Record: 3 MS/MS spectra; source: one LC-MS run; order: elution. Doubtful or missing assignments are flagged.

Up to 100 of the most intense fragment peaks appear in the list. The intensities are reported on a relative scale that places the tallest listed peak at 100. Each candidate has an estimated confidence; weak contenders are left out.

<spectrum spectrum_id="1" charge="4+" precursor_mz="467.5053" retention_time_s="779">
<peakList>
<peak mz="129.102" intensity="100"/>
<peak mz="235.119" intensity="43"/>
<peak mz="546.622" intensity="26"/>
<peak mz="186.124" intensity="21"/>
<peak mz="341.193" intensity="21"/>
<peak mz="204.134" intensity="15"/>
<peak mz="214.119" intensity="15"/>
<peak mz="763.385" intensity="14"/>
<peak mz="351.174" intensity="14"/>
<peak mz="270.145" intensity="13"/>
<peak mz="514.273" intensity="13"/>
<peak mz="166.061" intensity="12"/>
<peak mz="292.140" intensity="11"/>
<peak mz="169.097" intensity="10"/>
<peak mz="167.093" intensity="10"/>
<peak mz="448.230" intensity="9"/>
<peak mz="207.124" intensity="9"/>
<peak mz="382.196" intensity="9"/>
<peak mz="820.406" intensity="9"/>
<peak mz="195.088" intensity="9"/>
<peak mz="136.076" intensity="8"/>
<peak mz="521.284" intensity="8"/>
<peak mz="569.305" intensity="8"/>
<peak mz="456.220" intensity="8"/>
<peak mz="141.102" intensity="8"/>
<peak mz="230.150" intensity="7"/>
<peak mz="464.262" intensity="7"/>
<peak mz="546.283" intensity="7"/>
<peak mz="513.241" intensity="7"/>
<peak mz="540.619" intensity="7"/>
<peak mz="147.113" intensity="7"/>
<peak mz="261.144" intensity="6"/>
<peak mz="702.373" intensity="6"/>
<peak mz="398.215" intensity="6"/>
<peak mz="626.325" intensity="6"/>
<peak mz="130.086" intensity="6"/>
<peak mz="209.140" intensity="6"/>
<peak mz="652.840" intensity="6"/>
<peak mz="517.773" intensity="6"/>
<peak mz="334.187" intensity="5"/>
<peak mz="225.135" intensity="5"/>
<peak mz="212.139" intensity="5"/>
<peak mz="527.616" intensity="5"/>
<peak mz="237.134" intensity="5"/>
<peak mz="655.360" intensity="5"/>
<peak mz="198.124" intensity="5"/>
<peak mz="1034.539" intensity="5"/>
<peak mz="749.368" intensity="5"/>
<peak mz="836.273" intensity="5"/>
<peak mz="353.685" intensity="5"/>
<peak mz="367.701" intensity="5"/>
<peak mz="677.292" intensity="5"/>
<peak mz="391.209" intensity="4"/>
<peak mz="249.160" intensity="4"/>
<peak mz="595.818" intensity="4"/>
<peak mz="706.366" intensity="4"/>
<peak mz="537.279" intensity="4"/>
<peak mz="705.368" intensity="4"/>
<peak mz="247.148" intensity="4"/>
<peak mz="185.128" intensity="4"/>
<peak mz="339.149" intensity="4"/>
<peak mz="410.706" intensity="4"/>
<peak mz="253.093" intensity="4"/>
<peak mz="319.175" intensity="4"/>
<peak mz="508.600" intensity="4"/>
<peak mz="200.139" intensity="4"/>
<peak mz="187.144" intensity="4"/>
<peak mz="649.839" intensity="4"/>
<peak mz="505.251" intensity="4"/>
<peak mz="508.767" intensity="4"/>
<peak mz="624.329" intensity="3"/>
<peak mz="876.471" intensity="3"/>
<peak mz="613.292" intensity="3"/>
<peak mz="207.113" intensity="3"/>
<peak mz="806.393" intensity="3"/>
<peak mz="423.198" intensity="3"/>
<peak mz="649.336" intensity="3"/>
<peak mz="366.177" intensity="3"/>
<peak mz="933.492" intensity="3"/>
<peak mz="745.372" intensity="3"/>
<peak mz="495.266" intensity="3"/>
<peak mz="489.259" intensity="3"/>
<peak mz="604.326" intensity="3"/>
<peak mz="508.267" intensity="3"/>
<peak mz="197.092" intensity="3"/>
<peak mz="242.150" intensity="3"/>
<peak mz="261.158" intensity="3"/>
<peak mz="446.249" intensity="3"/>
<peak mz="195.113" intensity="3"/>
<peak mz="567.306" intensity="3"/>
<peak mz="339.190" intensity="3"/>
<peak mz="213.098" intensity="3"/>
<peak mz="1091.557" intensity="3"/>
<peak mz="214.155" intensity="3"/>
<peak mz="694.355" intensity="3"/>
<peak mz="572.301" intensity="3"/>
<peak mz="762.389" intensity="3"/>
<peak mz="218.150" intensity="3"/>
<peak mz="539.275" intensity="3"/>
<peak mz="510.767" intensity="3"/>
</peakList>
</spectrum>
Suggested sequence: TKPHVNVGTIGH[+57.0215]IDHGK (0.30); alternatively TKPH[+57.0215]VNVGTIGHIDHGK (0.10); alternatively TKPHVNVGTIGHIDH[+57.0215]GK (0.10); alternatively TKPHVNVGTIGHID[+57.0215]HGK (0.05)
Assigned peaks, assuming the first: y1 +K 147.113; y2 +G 204.134; y3 +H 341.193; y4 +D 456.220; y5 +I 569.305; y6 +H[+57.0215] 763.385; y6²⁺ 382.196; y7 +G 820.406; y7²⁺ 410.706; y8 +I 933.492; y9 +T 1034.539; y9²⁺ 517.773; y10 +G 1091.557; y10²⁺ 546.283; y11²⁺ +V 595.818; y12²⁺ +N 652.840; y13²⁺ +V 702.373; y14³⁺ +H 514.273; y15³⁺ +P 546.622; b2 +TK 230.150; b4 +PH 464.262; b6²⁺ +VN 339.190; y1-H2O 129.102; y1-NH3 130.086; y2-H2O 186.124; y6-H2O 745.372; y9-H2O²⁺ 508.767; y10-H2O²⁺ 537.279; y14-NH3²⁺ 762.389; b2-H2O 212.139; b4-H2O 446.249; int(PHV) 334.187; int(IDH) 366.177; int(H[+57.0215]ID) 423.198; int(PHVN) 448.230

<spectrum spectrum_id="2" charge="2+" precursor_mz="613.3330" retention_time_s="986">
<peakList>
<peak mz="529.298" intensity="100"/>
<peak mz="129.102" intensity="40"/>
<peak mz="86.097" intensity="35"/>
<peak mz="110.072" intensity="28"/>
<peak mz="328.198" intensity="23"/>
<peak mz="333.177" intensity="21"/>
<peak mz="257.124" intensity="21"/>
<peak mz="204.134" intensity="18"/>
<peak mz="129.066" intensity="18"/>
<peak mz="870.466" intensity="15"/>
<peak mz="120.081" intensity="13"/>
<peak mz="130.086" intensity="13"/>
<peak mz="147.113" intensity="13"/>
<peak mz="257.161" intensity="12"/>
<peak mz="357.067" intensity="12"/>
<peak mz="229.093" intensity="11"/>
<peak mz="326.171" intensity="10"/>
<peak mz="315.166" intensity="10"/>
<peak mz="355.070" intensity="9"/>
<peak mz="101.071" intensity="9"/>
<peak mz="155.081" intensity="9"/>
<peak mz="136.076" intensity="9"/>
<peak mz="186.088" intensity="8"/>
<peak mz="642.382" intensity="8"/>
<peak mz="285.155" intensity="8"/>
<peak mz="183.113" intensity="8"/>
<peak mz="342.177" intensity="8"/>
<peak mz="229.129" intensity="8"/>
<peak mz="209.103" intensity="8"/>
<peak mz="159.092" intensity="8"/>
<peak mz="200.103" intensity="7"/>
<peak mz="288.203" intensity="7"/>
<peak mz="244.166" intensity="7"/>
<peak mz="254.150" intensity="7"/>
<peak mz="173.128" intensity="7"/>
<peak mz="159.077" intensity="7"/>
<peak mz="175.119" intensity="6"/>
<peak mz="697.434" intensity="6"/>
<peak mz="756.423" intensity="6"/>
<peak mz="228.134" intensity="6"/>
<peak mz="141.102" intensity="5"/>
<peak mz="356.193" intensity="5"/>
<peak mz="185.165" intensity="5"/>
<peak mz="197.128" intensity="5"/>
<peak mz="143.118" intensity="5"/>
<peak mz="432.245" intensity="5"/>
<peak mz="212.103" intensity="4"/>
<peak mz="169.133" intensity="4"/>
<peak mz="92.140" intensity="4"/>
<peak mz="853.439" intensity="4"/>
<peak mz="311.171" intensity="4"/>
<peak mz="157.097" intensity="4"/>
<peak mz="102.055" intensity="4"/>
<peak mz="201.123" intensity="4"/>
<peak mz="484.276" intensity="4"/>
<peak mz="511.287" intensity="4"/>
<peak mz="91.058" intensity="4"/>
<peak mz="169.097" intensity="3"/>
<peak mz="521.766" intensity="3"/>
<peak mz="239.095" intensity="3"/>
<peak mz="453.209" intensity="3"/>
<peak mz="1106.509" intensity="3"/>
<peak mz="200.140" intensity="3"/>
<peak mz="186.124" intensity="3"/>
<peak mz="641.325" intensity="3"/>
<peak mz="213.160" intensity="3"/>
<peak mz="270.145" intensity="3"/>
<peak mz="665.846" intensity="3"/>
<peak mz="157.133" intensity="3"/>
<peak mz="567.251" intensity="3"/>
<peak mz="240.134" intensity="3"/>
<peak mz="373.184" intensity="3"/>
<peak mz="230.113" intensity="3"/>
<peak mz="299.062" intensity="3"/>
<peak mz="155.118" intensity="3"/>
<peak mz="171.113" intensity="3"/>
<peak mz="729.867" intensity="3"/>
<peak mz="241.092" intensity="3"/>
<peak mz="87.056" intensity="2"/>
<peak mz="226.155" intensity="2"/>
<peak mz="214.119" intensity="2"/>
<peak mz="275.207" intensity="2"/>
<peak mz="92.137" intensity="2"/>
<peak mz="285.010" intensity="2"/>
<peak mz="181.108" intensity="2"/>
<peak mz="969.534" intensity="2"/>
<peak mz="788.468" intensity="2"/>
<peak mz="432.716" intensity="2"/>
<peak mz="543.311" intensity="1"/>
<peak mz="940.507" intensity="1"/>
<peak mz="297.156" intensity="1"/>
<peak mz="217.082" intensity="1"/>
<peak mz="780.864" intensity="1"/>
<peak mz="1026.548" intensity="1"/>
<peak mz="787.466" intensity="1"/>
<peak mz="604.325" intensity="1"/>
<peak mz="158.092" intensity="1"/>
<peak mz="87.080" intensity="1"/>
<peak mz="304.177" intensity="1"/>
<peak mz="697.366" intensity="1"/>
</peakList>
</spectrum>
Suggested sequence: AGAGVNNIPVE[+57.0215]K (0.70)
Assigned peaks: y1 +K 147.113; y2 +E[+57.0215] 333.177; y3 +V 432.245; y4 +P 529.298; y5 +I 642.382; y6 +N 756.423; y7 +N 870.466; y8 +V 969.534; b2 +AG 129.066; b3 +A 200.103; b4 +G 257.124; b5 +V 356.193; b8 +NNI 697.366; y1-H2O 129.102; y1-NH3 130.086; y2-H2O 315.166; y4-H2O 511.287; y7-NH3 853.439; b6-NH3 453.209; b7-NH3 567.251; a2 101.071; a4 229.129; a5 328.198; precursor-H2O²⁺ 604.325; int(GV) 157.097; int(PV-CO) 169.133; int(GAG) 186.088; int(VN-CO) 186.124; int(PV) 197.128; int(NI-CO) 200.140; int(VN) 214.119; int(NI) 228.134; int(NN) 229.093; int(GAGV) 285.155; int(NNI) 342.177; imm(L/I) 86.097; imm(N) 87.056

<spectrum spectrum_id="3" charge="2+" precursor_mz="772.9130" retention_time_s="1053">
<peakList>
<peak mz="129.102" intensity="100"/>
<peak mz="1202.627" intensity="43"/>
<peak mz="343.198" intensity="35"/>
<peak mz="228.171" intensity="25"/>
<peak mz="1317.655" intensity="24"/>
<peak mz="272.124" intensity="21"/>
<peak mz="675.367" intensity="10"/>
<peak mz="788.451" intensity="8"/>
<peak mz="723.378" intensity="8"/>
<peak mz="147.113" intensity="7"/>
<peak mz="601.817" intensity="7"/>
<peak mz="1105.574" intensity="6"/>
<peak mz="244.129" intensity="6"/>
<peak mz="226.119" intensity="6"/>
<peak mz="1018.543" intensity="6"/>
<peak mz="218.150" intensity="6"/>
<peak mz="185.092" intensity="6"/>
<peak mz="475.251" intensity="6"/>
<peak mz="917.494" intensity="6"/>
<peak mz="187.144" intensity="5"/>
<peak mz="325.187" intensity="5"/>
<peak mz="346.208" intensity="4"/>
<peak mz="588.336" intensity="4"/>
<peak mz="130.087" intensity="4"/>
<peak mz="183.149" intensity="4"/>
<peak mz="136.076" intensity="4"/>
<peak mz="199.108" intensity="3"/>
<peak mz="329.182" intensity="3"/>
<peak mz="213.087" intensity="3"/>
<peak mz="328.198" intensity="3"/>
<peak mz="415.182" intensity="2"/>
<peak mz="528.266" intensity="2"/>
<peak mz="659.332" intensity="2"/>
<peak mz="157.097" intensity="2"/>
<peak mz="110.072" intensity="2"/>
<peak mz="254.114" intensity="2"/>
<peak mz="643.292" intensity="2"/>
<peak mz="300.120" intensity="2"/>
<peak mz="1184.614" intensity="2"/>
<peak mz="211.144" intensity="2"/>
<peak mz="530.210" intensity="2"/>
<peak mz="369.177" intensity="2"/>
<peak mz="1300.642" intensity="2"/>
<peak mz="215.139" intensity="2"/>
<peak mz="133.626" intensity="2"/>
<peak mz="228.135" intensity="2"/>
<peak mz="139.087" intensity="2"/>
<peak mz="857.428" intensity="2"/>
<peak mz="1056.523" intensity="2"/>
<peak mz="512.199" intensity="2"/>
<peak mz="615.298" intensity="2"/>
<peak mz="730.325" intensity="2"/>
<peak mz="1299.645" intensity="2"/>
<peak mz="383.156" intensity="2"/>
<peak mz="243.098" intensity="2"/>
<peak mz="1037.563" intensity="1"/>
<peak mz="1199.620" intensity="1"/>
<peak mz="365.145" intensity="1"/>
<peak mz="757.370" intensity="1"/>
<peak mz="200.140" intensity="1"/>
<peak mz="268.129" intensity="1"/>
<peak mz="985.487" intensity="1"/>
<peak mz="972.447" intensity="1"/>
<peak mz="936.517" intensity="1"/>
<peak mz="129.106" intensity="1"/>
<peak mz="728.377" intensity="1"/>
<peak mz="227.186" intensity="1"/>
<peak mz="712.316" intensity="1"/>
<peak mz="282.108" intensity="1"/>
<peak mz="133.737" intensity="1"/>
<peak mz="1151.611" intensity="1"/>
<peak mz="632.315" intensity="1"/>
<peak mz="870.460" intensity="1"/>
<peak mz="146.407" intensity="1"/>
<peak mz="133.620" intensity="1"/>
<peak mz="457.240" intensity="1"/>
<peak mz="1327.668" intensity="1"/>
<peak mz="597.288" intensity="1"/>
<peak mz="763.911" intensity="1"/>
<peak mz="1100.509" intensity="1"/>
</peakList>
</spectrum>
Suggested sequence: VKDP[+15.9949]ATELSLEQAK (0.45)
Assigned peaks: y1 +K 147.113; y2 +A 218.150; y3 +Q 346.208; y4 +E 475.251; y5 +L 588.336; y6 +S 675.367; y7 +L 788.451; y8 +E 917.494; y9 +T 1018.543; y11 +P[+15.9949]A 1202.627; y11²⁺ 601.817; y12 +D 1317.655; y12²⁺ 659.332; y13²⁺ +K 723.378; b2 +VK 228.171; b3 +D 343.198; b7 757.370; b8 +L 870.460; b11 +SLE 1199.620; b12 +Q 1327.668; y1-H2O 129.102; y1-NH3 130.087; y2-H2O 200.140; y3-H2O 328.198; y3-NH3 329.182; y4-H2O 457.240; y11-H2O 1184.614; y12-H2O 1299.645; b2-NH3 211.144; b3-H2O 325.187; precursor-H2O²⁺ 763.911; int(P[+15.9949]A-CO) 157.097; int(P[+15.9949]A) 185.092; int(KD) 244.129; int(DP[+15.9949]A) 300.120; int(P[+15.9949]ATE) 415.182; int(P[+15.9949]ATEL) 528.266; int(P[+15.9949]ATELS) 615.298; y12-H2O isotope 1300.642

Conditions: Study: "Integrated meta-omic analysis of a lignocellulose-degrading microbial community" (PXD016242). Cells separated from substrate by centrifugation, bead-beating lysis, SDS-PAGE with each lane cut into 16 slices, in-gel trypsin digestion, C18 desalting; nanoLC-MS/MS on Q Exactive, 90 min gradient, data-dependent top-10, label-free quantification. The sample: organism: SEM1b microbial consortium (Ruminiclostridium thermocellum, Coprothermobacter proteolyticus, Methanothermobacter thermautotrophicus and others); material: cells from culture; medium: spruce cellulose medium; time: 38 h. Enzyme: trypsin. Note that the data were acquired on Q Exactive with HCD fragmentation.